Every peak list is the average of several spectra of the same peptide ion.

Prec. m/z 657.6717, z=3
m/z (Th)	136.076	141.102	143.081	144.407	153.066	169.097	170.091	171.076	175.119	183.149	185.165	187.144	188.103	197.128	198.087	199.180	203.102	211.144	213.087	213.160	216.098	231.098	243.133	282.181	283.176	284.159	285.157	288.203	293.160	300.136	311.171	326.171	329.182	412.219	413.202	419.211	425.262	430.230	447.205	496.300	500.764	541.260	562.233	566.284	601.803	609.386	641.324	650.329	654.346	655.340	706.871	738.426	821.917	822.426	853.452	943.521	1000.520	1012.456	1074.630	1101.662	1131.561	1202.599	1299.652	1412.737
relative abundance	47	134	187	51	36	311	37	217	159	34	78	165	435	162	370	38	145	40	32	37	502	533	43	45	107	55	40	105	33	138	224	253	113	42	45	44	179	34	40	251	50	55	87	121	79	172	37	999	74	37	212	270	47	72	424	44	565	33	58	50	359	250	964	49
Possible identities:
  NTITELPAMFDELAHIR (99%)
Modified residues: none
Elemental formula: C87H139N23O27S
Calculated monoisotopic mass: 1969.9931 Da
Bond coverage: 15 of 16
From protein: DNA-binding transcriptional repressor YiaJ (yiaJ, P37671)
Protein positions: 189-205
Protein's organism: Escherichia coli
Order taken from the database: N1-T2
Assignments:
141.102 internal PA-CO
169.097 internal PA
175.119 y1+
183.149 internal LP-CO
188.103 a2+
198.087 b2-H2O+
203.102 internal TE-CO
211.144 internal LP
213.087 internal TE-H2O
216.098 b2+
231.098 internal TE
243.133 internal EL
282.181 internal LPA
288.203 y2+
300.136 internal PAM
311.171 b3-H2O+
329.182 b3+
412.219 b4-H2O+
413.202 b4-NH3+
425.262 y3+
430.230 b4+
447.205 internal PAMF
496.300 y4+
500.764 y8++
541.260 b5-H2O+
562.233 internal PAMFD
566.284 y9++
601.803 y10++
609.386 y5+
641.324 y11-H2O++
650.329 y11++
654.346 b6-H2O+
655.340 b6-H2O+ isotope
706.871 y12++
738.426 y6+
821.917 y14++
822.426 y14++ isotope
853.452 y7+
1000.520 y8+
1131.561 y9+
1202.599 y10+
1299.652 y11+
1412.737 y12+

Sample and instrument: Sample organism: Escherichia coli. The data were collected using HCD fragmentation.